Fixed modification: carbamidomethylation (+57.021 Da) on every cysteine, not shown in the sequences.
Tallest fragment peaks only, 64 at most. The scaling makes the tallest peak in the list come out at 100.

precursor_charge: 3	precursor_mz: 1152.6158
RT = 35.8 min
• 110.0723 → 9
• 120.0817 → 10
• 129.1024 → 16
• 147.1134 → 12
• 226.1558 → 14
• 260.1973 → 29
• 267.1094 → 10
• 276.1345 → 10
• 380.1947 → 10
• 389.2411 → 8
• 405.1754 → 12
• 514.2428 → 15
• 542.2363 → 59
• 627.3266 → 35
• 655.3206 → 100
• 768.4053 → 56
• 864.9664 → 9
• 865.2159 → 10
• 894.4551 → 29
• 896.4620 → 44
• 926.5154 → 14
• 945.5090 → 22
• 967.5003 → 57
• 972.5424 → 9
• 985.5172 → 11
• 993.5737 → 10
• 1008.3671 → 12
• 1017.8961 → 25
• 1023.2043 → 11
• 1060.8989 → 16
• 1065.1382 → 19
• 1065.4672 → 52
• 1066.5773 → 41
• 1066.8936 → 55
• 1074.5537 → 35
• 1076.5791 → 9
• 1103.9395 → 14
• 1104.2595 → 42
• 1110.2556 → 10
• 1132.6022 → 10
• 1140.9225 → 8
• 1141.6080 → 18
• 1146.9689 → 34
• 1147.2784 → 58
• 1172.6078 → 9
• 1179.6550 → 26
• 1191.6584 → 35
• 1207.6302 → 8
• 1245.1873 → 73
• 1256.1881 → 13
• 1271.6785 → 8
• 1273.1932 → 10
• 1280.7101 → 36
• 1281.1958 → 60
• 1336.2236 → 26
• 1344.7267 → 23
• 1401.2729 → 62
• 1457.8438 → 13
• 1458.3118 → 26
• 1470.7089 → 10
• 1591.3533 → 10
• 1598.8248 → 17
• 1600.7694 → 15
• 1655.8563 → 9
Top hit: FQEHIIQAPKPVEAIKRPSPDEPMTNLELK
Confidence in the match: high
Monoisotopic mass: 3454.8283 Da
Precursor error: -0.8 ppm
Bond coverage: 14 of 29
Protein's organism: Homo sapiens
Fragment matches:
• 110.0723 → 9 (imm(H))
• 120.0817 → 10 (imm(F))
• 129.1024 → 16 (y1-H2O+)
• 147.1134 → 12 (y1+)
• 226.1558 → 14 (int(PK))
• 260.1973 → 29 (y2+)
• 267.1094 → 10 (int(EH))
• 276.1345 → 10 (b2+)
• 380.1947 → 10 (int(EHI))
• 389.2411 → 8 (y3+)
• 405.1754 → 12 (b3+)
• 514.2428 → 15 (a4+)
• 542.2363 → 59 (b4+)
• 627.3266 → 35 (a5+)
• 655.3206 → 100 (b5+)
• 768.4053 → 56 (b6+)
• 864.9664 → 9 (?)
• 865.2159 → 10 (?)
• 894.4551 → 29 (?)
• 896.4620 → 44 (b7+)
• 926.5154 → 14 (?)
• 945.5090 → 22 (y8+)
• 967.5003 → 57 (b8+)
• 972.5424 → 9 (?)
• 985.5172 → 11 (?)
• 993.5737 → 10 (b17++)
• 1008.3671 → 12 (?)
• 1017.8961 → 25 (y27+++)
• 1023.2043 → 11 (?)
• 1060.8989 → 16 (?)
• 1065.1382 → 19 (?)
• 1065.4672 → 52 (?)
• 1066.5773 → 41 (?)
• 1066.8936 → 55 (?)
• 1074.5537 → 35 (y9+)
• 1076.5791 → 9 (?)
• 1103.9395 → 14 (?)
• 1104.2595 → 42 (?)
• 1110.2556 → 10 (?)
• 1132.6022 → 10 (y20++)
• 1140.9225 → 8 (?)
• 1141.6080 → 18 (?)
• 1146.9689 → 34 (?)
• 1147.2784 → 58 (?)
• 1172.6078 → 9 (?)
• 1179.6550 → 26 (?)
• 1191.6584 → 35 (b21++)
• 1207.6302 → 8 (?)
• 1245.1873 → 73 (y22++)
• 1256.1881 → 13 (b22++)
• 1271.6785 → 8 (b11-H2O+)
• 1273.1932 → 10 (?)
• 1280.7101 → 36 (y23++)
• 1281.1958 → 60 (?)
• 1336.2236 → 26 (y24-NH3++)
• 1344.7267 → 23 (y24++)
• 1401.2729 → 62 (y25++)
• 1457.8438 → 13 (?)
• 1458.3118 → 26 (?)
• 1470.7089 → 10 (y13+)
• 1591.3533 → 10 (?)
• 1598.8248 → 17 (b28++)
• 1600.7694 → 15 (?)
• 1655.8563 → 9 (?)

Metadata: This sample is of Homo sapiens origin. Cleaved with trypsin. Fragmentation | HCD.